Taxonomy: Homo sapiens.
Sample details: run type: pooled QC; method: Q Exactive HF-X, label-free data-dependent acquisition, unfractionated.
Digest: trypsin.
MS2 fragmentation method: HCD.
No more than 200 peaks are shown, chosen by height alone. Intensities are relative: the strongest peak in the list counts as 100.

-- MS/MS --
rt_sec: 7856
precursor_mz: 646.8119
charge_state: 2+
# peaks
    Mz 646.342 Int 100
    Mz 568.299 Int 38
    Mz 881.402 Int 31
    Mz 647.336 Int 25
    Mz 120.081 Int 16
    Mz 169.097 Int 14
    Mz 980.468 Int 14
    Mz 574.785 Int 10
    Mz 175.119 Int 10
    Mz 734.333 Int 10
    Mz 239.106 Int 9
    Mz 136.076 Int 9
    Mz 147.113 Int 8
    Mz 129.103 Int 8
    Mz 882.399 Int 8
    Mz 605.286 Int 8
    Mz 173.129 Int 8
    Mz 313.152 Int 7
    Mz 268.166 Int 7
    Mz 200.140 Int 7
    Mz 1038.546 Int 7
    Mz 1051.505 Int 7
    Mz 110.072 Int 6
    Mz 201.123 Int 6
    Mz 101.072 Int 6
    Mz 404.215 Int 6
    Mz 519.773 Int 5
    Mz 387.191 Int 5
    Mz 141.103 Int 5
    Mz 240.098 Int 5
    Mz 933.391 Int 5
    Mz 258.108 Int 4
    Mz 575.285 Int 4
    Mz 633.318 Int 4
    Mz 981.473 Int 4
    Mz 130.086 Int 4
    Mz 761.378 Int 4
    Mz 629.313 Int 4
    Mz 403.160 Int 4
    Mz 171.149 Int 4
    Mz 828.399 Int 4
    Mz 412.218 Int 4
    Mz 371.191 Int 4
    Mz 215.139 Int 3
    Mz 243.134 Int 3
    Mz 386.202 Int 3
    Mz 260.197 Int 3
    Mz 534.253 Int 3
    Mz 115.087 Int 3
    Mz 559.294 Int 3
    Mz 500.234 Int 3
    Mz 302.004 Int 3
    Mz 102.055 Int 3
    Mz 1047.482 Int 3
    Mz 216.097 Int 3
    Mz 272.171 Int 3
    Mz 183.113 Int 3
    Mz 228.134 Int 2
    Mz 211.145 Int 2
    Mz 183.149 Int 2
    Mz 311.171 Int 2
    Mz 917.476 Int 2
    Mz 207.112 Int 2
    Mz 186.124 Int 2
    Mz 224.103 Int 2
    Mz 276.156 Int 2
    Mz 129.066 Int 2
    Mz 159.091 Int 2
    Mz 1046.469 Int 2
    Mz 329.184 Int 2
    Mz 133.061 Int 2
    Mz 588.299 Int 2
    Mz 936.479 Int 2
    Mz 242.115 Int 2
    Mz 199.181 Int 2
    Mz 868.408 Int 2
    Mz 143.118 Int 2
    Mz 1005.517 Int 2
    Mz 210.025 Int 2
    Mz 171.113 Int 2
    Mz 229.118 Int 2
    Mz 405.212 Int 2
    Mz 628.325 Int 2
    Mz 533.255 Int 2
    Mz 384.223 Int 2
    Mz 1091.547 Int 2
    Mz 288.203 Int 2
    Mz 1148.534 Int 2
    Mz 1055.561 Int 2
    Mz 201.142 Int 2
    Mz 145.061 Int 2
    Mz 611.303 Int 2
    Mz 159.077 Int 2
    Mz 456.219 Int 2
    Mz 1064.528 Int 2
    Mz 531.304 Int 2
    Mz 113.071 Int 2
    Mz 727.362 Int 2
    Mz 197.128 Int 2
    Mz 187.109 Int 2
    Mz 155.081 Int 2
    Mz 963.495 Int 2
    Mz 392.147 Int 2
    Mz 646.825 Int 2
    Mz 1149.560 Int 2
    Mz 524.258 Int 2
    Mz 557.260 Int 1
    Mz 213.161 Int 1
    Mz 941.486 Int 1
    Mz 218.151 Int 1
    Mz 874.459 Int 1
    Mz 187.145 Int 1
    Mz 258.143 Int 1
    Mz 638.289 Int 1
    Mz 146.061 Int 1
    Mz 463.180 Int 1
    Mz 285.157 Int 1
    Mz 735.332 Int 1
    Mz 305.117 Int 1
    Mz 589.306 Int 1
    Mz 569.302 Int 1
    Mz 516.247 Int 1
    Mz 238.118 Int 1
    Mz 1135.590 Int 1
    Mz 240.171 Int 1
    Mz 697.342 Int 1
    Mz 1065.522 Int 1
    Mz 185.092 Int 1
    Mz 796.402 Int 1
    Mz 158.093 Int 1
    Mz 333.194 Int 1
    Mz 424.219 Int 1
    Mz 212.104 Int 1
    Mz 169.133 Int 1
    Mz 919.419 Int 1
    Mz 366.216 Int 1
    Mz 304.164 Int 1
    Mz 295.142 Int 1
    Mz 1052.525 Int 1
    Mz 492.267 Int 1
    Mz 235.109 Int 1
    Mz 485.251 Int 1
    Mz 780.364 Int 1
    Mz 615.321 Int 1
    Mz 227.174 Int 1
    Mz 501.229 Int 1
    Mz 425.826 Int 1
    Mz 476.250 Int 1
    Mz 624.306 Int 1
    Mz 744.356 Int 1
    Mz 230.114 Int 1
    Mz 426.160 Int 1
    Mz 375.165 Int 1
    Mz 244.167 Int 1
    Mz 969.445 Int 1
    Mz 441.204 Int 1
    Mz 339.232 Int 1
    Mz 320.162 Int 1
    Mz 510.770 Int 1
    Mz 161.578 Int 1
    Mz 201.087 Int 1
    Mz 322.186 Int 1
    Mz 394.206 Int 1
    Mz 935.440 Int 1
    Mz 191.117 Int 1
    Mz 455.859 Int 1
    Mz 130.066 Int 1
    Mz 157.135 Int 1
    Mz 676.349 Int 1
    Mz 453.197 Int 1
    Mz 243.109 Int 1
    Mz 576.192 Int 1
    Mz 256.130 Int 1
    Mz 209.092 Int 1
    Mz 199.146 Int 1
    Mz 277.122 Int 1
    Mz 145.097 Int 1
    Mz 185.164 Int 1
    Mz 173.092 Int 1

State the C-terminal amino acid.
Residue: arginine (R).

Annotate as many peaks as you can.
175.119: y1, 304.164: y2, 405.212: y3, 534.253: y4, 605.286: y5, 734.333: y6, 881.402: y7, 441.204: y7++, 980.468: y8, 1051.505: y9, 574.785: y10++, 145.061: b2, 242.115: b3, 313.152: b4, 412.218: b5, 559.294: b6, 158.093: y1-NH3, 516.247: y4-H2O, 224.103: b3-H2O, 295.142: b4-H2O, 394.206: b5-H2O, 285.157: a4, 384.223: a5, 638.289: precursor-NH3++, 238.118: int SPA-H2O, 256.130: int SPA, 268.166: int PAV, 102.055: imm E, 120.081: imm F, 575.285: y10++ isotope, 735.332: y6 isotope, 882.399: y7 isotope, 981.473: y8 isotope

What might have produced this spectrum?
GSPAVFEAETER
How sure: almost certain

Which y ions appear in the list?
y1, y2, y3, y4, y5, y6, y7, y8, y9 and y10.

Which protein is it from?
Myosin-binding protein C, cardiac-type (MYBPC3, Q14896), residues 24 to 35.

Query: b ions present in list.
b2, b3, b4, b5 and b6.